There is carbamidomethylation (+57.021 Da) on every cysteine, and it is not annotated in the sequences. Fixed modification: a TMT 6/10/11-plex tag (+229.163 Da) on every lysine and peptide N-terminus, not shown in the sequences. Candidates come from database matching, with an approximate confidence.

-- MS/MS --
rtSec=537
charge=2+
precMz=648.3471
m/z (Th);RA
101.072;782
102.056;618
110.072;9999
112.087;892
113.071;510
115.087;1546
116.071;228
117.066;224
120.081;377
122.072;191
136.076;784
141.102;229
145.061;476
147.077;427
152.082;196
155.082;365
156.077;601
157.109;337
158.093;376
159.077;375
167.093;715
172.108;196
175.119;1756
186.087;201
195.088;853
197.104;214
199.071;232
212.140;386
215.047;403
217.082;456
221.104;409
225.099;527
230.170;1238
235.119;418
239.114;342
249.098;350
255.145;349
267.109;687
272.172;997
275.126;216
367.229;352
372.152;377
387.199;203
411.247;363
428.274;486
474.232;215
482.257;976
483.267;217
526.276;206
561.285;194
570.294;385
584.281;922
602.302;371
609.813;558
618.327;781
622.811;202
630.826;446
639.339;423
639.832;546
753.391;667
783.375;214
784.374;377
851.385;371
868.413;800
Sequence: HDRDDRPR
Estimated confidence: firm
Also possible: none found
PTMs: only the fixed ones
Chemical formula: C49[13C]4H87N20[15N]O17
Theoretical neutral mass: 1294.6693 Da
Precursor mass error: +8.0 ppm
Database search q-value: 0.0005
Protein match: Junctional sarcoplasmic reticulum protein 1 (Jsrp1, Q3MI48)
Organism: Mus musculus
Order not shown by the fragments: R3-D4
Peaks accounted for:
mz,ion
175.119,y1
272.172,y2
428.274,y3
367.229,b1
482.257,b2
753.391,b4
868.413,b5
561.285,b7^2
157.109,y1-H2O
158.093,y1-NH3
255.145,y2-NH3
411.247,y3-NH3
526.276,y4-NH3
851.385,b5-NH3
639.339,precursor-H2O^2
639.832,precursor-NH3^2
110.072,imm H
112.087,imm R-NH3
230.170,tag ion

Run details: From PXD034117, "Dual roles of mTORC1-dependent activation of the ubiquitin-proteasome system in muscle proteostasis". The specimen is from Mus musculus. Experimental condition: material: skeletal muscle. Protease for the digest: trypsin. Measurements were performed with Q Exactive HF as the instrument.